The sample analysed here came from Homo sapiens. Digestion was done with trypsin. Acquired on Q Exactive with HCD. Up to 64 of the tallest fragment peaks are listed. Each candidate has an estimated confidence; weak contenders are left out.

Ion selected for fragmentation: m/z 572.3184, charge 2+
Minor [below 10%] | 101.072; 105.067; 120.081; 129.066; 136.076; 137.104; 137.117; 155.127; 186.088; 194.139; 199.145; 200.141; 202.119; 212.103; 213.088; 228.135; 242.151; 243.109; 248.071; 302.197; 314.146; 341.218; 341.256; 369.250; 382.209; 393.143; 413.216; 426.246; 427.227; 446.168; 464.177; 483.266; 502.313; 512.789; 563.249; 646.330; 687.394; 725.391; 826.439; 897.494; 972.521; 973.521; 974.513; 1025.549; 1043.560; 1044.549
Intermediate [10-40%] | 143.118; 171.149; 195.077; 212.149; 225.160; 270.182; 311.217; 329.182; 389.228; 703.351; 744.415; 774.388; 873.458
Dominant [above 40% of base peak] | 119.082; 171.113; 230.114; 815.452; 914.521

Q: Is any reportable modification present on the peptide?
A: Yes. Modification list: a heavy SILAC label on K11.

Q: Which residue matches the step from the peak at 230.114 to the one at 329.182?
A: Observed 99.068, residue mass 99.068, matched to valine (V).

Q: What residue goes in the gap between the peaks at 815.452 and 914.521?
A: Measured gap 99.069 versus residue mass 99.068: a match to valine (V).

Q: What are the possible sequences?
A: TQVAGGQLSFK(+8.01), probability 0.99

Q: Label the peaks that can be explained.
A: y1 155.127, y2 302.197, y3 389.228, y4 502.313, y6 687.394, y7 744.415, y8 815.452, y9 914.521, b2 230.114, b3 329.182, y1-H2O 137.117, y9-NH3 897.494, y10-NH3 1025.549, y10-H2O++ 512.789, b2-H2O 212.103, b2-NH3 213.088, b4-H2O 382.209, a2 202.119, int(AG) 129.066, int(VA-CO) 143.118, int(VA) 171.113, int(GQ) 186.088, int(QV-CO) 200.141, int(QV) 228.135, int(QL) 242.151, int(GGQ) 243.109, int(AGGQ) 314.146, Imm-Q 101.072, Imm-F 120.081